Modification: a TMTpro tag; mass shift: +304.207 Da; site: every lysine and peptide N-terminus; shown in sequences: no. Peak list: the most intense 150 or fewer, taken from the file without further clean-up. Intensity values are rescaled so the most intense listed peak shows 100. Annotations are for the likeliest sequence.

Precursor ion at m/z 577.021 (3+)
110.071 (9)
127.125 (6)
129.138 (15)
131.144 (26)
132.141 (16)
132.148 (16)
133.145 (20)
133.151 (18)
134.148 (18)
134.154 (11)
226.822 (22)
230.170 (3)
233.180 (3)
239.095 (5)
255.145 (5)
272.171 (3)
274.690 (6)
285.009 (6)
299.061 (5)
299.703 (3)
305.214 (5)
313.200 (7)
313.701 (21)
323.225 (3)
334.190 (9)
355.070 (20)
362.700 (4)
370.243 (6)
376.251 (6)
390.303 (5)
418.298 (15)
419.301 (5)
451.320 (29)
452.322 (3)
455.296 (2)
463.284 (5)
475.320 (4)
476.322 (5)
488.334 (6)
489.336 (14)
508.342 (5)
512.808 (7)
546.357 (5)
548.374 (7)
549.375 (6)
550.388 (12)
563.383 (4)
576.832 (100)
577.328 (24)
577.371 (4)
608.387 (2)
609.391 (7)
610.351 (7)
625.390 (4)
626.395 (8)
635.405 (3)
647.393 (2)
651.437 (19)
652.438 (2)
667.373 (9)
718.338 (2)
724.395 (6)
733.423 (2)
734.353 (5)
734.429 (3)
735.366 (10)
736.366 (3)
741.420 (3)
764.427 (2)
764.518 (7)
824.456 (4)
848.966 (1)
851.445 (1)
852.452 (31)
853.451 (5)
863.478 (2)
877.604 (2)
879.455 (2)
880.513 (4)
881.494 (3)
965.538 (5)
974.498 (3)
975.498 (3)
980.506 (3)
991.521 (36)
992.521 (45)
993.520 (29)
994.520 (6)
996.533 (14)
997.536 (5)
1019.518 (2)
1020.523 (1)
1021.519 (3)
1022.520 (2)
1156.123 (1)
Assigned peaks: reporter ion 127.125, reporter ion 129.138, reporter ion 131.144, reporter ion 132.141, reporter ion 132.148, reporter ion 133.145, reporter ion 133.151, reporter ion 134.148, reporter ion 134.154, whole tag 305.214, b1 376.251, y1 451.320, y1 iso1 452.322, b2 463.284, y2 550.388, b3 610.351, y3 651.437, y3 iso1 652.438, b4 667.373, b5 724.395, y4 764.518, a6 824.456, b6 852.452, b6 iso1 853.451, y5 877.604, b7 965.538
Leading candidate: ASFGGQIITVK
Match confidence: 0.99
PTMs: only the fixed ones; Intensity explained: 34%; Backbone bonds with an ion: 10 of 10; Neutral mass: 1728.041 Da

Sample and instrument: Digest: trypsin. Source instrument: Orbitrap Fusion Lumos.